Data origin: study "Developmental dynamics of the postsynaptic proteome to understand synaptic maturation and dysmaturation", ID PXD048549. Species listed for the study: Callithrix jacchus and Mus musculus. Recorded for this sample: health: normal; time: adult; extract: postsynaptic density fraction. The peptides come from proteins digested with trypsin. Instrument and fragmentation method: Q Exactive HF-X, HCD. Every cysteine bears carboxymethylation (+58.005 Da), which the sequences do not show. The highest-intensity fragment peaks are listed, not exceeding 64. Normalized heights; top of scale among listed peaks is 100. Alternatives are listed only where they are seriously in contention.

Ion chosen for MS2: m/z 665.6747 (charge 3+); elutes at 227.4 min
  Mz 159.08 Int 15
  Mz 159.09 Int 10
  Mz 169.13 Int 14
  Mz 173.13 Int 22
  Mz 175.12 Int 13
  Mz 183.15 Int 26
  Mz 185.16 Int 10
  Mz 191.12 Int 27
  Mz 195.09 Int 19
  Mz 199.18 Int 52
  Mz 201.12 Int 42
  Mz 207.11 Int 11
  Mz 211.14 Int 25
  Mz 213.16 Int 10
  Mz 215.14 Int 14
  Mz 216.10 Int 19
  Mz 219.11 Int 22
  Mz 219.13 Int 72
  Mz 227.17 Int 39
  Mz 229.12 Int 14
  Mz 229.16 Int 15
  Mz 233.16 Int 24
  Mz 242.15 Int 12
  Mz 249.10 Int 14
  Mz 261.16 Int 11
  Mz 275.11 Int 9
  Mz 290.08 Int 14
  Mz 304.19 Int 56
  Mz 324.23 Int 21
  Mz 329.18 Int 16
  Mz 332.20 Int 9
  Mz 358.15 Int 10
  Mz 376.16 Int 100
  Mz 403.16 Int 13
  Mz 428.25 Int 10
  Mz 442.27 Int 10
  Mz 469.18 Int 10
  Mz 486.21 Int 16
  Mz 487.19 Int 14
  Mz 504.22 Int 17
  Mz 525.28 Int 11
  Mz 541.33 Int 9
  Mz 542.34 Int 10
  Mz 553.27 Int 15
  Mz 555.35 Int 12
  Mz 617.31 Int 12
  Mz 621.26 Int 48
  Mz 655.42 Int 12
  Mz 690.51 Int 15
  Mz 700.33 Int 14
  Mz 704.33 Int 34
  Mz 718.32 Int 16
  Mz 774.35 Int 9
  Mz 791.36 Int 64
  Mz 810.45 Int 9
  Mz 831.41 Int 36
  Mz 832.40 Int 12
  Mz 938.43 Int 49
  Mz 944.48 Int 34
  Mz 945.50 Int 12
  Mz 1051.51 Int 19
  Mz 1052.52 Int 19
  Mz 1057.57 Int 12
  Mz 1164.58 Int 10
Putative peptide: FALCQPLLLFSSLQHGY
Est. probability: 99%
Explained intensity: 45%
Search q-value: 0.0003
Observed mass: 1994.002 Da
Specificity: one end was not made by the enzyme
Stretches of unproven order: F1-A2, C4-Q5, H15-Y17
Peak annotations:
  Mz 159.08 Int 15 <none>
  Mz 159.09 Int 10 <none>
  Mz 169.13 Int 14 <none>
  Mz 173.13 Int 22 <none>
  Mz 175.12 Int 13 <none>
  Mz 183.15 Int 26 <none>
  Mz 185.16 Int 10 <none>
  Mz 191.12 Int 27 <a2>
  Mz 195.09 Int 19 <none>
  Mz 199.18 Int 52 <none>
  Mz 201.12 Int 42 <none>
  Mz 207.11 Int 11 <none>
  Mz 211.14 Int 25 <none>
  Mz 213.16 Int 10 <none>
  Mz 215.14 Int 14 <none>
  Mz 216.10 Int 19 <none>
  Mz 219.11 Int 22 <b2>
  Mz 219.13 Int 72 <none>
  Mz 227.17 Int 39 <none>
  Mz 229.12 Int 14 <none>
  Mz 229.16 Int 15 <none>
  Mz 233.16 Int 24 <none>
  Mz 242.15 Int 12 <none>
  Mz 249.10 Int 14 <none>
  Mz 261.16 Int 11 <none>
  Mz 275.11 Int 9 <none>
  Mz 290.08 Int 14 <none>
  Mz 304.19 Int 56 <none>
  Mz 324.23 Int 21 <int(PLL)>
  Mz 329.18 Int 16 <int(SLQ)>
  Mz 332.20 Int 9 <b3>
  Mz 358.15 Int 10 <y3-H2O>
  Mz 376.16 Int 100 <y3>
  Mz 403.16 Int 13 <int(LCQ)>
  Mz 428.25 Int 10 <none>
  Mz 442.27 Int 10 <none>
  Mz 469.18 Int 10 <none>
  Mz 486.21 Int 16 <y4-H2O>
  Mz 487.19 Int 14 <y4-NH3>
  Mz 504.22 Int 17 <y4>
  Mz 525.28 Int 11 <none>
  Mz 541.33 Int 9 <none>
  Mz 542.34 Int 10 <none>
  Mz 553.27 Int 15 <none>
  Mz 555.35 Int 12 <none>
  Mz 617.31 Int 12 <y5>
  Mz 621.26 Int 48 <b5>
  Mz 655.42 Int 12 <none>
  Mz 690.51 Int 15 <none>
  Mz 700.33 Int 14 <none>
  Mz 704.33 Int 34 <y6>
  Mz 718.32 Int 16 <b6>
  Mz 774.35 Int 9 <y7-NH3>
  Mz 791.36 Int 64 <y7>
  Mz 810.45 Int 9 <none>
  Mz 831.41 Int 36 <b7>
  Mz 832.40 Int 12 <y14++>
  Mz 938.43 Int 49 <y8>
  Mz 944.48 Int 34 <b8>
  Mz 945.50 Int 12 <none>
  Mz 1051.51 Int 19 <y9>
  Mz 1052.52 Int 19 <none>
  Mz 1057.57 Int 12 <b9>
  Mz 1164.58 Int 10 <y10>